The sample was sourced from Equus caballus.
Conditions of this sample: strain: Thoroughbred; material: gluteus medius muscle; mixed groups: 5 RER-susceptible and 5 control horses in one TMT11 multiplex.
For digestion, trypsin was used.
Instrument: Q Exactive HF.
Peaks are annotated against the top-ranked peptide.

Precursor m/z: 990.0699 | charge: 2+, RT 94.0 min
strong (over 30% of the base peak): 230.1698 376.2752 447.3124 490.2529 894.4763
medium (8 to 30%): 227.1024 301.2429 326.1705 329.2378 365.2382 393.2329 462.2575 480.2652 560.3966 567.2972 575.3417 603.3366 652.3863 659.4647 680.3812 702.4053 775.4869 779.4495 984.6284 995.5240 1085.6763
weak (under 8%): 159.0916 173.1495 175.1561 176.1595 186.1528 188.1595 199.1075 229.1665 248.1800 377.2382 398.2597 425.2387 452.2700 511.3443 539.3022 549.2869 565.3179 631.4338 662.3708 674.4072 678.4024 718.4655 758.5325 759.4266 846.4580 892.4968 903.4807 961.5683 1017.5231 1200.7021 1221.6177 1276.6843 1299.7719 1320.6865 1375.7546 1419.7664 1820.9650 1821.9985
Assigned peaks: 376.2752 = y1, 447.3124 = y2, 560.3966 = y3, 659.4647 = y4, 758.5325 = y5, 984.6284 = y7, 1085.6763 = y8, 1200.7021 = y9, 1299.7719 = y10, 393.2329 = b1, 480.2652 = b2, 567.2972 = b3, 680.3812 = b4, 779.4495 = b5, 894.4763 = b6, 995.5240 = b7, 1221.6177 = b9, 1320.6865 = b10, 1419.7664 = b11, 462.2575 = b2-H2O, 549.2869 = b3-H2O, 662.3708 = b4-H2O, 365.2382 = a1, 452.2700 = a2, 539.3022 = a3, 652.3863 = a4, 199.1075 = internal TP, 227.1024 = internal PE, 326.1705 = internal PEV, 425.2387 = internal PEVV, 230.1698 = whole tag
Top hit: [TMT6plex]-YSSIVDTPEVVLAK[TMT6plex], very strong
Mods: a TMT 6/10/11-plex tag on the N-terminus and a TMT 6/10/11-plex tag on K14 | Calculated monoisotopic mass: 1978.1392 Da | Explained intensity: 68% | Bond coverage: 12 of 13 | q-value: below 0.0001 | Species: Equus caballus | Order not shown by the fragments: P8-E9